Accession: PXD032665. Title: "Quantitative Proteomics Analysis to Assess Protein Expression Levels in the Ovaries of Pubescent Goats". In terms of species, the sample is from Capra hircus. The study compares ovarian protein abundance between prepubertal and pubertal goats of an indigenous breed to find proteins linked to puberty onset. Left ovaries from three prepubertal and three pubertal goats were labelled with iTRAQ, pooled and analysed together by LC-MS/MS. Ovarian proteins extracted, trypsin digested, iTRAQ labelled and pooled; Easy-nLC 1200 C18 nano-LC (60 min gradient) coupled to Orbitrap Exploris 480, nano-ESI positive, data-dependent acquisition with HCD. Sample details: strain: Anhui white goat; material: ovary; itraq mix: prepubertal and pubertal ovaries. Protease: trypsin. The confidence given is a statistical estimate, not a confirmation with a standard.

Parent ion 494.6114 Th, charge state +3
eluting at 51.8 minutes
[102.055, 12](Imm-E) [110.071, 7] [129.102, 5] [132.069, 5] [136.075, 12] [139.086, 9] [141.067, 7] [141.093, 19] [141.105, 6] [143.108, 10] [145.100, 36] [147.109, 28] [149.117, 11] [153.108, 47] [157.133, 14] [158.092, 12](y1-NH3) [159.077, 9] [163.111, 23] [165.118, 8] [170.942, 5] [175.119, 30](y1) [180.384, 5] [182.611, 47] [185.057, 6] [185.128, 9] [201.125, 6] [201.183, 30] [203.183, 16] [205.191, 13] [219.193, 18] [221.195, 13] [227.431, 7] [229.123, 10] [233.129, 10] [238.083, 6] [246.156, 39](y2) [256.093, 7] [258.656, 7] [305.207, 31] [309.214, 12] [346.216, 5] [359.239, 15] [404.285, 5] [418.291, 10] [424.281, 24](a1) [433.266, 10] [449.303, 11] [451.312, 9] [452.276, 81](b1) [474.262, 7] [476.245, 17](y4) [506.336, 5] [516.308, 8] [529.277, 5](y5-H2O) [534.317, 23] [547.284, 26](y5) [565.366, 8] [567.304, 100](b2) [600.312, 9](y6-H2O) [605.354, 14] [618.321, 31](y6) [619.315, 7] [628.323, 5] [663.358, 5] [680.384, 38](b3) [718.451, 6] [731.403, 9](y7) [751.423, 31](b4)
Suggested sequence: [iTRAQ8plex]-FDLALAATEAR
Probability: 0.99
Not ruled out: none
Modified residues: an iTRAQ 8-plex tag on the N-terminus
Calculated mass: 1480.8192 Da
Explained intensity: 41%
Bond coverage: 9 of 10
Neutral mass: 1480.812 Da